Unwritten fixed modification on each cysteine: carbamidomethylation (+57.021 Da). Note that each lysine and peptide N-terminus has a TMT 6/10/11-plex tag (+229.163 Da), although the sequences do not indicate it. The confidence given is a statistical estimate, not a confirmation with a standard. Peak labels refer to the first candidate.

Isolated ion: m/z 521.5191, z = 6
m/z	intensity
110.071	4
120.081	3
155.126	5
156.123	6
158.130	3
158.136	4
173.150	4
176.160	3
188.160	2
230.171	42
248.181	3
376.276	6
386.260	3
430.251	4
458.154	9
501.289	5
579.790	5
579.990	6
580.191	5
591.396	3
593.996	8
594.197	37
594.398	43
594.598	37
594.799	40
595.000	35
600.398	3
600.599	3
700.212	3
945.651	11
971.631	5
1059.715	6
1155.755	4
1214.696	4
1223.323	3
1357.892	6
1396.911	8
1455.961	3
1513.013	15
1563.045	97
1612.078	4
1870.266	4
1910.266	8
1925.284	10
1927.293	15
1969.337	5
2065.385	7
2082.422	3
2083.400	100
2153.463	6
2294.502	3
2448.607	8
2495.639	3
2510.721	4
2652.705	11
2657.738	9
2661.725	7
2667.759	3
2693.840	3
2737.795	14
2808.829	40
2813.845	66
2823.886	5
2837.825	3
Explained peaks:
230.171 cleaved tag
376.276 y1
430.251 b2
501.289 b3
971.631 b5
1155.755 b7
1513.013 y7
1612.078 b9
1870.266 y8
1969.337 y9
2065.385 y10-NH3
2082.422 y10
2153.463 y11
2294.502 b13
2510.721 y12
2823.886 y15
Call: AEAIKALVKPKEVKPK
Assignment confidence: 90%
Modifications: only the fixed ones
Elemental formula: C129[13C]24H265N27[15N]6O33
Monoisotopic mass: 3123.0700 Da
Error: +0.3 ppm
Share of listed intensity explained: 15%
Bond coverage: 11 of 15
From protein: Large ribosomal subunit protein eL29 (RPL29, P47914)
Neutral mass: 3123.071 Da

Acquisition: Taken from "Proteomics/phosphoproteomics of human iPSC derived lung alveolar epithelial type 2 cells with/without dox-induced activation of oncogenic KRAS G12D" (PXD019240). This sample is of Homo sapiens origin. Tryptic digestion, TMT 10-plex labelling of eight samples, pooling, basic reversed-phase HPLC into 12 fractions; each fraction analysed directly for proteome and after phosphopeptide enrichment; HCD on Q Exactive HF-X; MaxQuant/Andromeda peak lists. Sample details: strain: iPSC line with NKX2-1 GFP and SFTPC tdTomato reporters; material: iPSC-derived alveolar epithelial type 2 cells; genotype: doxycycline-inducible KRAS G12D in AAVS1; extract: phosphopeptide enrichment; tmt mix: doxycycline vs vehicle. The protease used was trypsin. What were the spectra measured on? Q Exactive HF-X. Multiply charged fragments may be listed at their singly charged m/z, since the data were charge-deconvoluted.